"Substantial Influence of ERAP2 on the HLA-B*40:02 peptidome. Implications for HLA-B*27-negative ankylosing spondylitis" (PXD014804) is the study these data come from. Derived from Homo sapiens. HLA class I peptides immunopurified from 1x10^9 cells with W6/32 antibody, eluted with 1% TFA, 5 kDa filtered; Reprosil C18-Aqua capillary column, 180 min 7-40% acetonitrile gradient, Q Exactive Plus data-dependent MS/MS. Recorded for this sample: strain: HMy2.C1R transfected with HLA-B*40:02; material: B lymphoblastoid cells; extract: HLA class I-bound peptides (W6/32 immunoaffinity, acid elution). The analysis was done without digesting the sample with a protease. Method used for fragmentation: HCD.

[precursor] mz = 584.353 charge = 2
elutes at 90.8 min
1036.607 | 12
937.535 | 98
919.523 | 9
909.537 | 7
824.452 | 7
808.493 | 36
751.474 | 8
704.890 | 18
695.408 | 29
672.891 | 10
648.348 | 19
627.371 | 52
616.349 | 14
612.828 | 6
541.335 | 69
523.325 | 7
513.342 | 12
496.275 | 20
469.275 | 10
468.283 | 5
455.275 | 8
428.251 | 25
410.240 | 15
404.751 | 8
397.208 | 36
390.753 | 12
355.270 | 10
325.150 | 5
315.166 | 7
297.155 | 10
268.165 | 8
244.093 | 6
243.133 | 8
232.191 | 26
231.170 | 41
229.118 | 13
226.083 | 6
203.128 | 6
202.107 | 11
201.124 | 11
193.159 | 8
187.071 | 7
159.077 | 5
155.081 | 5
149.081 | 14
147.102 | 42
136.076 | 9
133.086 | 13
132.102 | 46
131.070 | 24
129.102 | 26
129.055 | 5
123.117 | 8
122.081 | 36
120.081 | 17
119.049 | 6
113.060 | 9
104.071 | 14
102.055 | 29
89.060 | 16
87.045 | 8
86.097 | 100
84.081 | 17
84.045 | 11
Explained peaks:
| m/z | ion |
|---|---|
| 132.102 | y1 +L |
| 231.170 | y2 +V |
| 627.371 | y6 |
| 187.071 | b2 +GE |
| 315.166 | b3 +K |
| 428.251 | b4 +L |
| 541.335 | b5 +L |
| 695.408 | b7 +PG |
| 808.493 | b8 +I |
| 404.751 | b8^2 |
| 937.535 | b9 +E |
| 469.275 | b9^2 |
| 1036.607 | b10 +V |
| 297.155 | b3-H2O |
| 410.240 | b4-H2O |
| 523.325 | b5-H2O |
| 919.523 | b9-H2O |
| 159.077 | a2 |
| 513.342 | a5 |
| 909.537 | a9 |
| 155.081 | internal PG |
| 201.124 | internal EV-CO |
| 229.118 | internal EV |
| 243.133 | internal IE |
| 268.165 | internal LPG |
| 355.270 | internal KLL |
| 397.208 | internal PGIE |
| 496.275 | internal PGIEV |
| 84.045 | imm E-H2O |
| 84.081 | imm K-NH3 |
| 86.097 | imm L/I |
| 102.055 | imm E |
Candidates:
1. GEKLLPGIEVL (very high, 99%)
Molecular formula: C54H94N12O16; Calculated mass: 1166.6911 Da; From protein: Protein O-GlcNAcase (OGA, O60502); Location: 238-248; Neutral mass: 1166.691 Da